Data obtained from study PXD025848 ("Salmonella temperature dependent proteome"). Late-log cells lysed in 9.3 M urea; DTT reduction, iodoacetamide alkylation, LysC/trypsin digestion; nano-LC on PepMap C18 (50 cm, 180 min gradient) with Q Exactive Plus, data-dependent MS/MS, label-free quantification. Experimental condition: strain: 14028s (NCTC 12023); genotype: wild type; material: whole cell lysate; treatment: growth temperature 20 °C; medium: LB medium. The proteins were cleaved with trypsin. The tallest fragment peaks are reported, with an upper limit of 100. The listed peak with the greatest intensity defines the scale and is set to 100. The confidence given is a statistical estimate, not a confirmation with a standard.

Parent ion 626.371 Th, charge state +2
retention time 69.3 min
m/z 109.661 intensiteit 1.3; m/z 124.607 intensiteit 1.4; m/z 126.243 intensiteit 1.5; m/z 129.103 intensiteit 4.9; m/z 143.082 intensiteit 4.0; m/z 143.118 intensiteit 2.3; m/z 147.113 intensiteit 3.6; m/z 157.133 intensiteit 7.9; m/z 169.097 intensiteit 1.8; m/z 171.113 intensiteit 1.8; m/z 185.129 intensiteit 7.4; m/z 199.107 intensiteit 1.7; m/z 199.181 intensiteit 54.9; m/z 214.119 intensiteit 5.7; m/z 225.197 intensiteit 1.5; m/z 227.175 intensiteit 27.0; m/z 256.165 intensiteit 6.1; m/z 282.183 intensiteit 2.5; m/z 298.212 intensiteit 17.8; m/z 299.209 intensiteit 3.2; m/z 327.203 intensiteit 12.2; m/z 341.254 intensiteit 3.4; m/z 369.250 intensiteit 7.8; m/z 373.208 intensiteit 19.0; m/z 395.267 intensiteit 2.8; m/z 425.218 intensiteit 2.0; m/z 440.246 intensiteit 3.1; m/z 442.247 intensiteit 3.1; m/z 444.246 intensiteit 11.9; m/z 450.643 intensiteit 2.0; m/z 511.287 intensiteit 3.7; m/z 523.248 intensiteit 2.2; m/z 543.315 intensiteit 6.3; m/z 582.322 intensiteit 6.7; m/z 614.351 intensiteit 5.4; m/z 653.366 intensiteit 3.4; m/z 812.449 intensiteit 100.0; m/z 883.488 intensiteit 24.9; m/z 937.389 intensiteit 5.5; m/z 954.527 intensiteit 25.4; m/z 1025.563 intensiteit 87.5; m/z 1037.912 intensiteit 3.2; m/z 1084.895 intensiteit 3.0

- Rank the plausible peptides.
  LIAAAPTAVAPEK
Conf.: high

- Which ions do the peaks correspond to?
  147.113  y1
373.208  y3
444.246  y4
543.315  y5
614.351  y6
812.449  y8
883.488  y9
442.247  y9²⁺
954.527  y10
1025.563  y11
227.175  b2
298.212  b3
369.250  b4
129.103  y1-H2O
199.181  a2
341.254  a4
143.082  int AA
143.118  int AV-CO
157.133  int IA-CO
169.097  int AP
171.113  int AV
185.129  int IA
199.107  int PT
214.119  int AAA
256.165  int IAA
327.203  int IAAA

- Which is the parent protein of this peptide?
  Thioredoxin/glutathione peroxidase BtuE (btuE, A0A0F6B0T0, Salmonella typhimurium), residues 111 to 123 (shared; other genes: 2).

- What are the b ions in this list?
  b2, b3 and b4.

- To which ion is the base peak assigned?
  Assignment for m/z 812.449: y8, i.e. the last 8 residues (PTAVAPEK), charge 1+.

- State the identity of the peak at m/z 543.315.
  m/z 543.315 represents y5, namely the last 5 residues (VAPEK), charge 1+.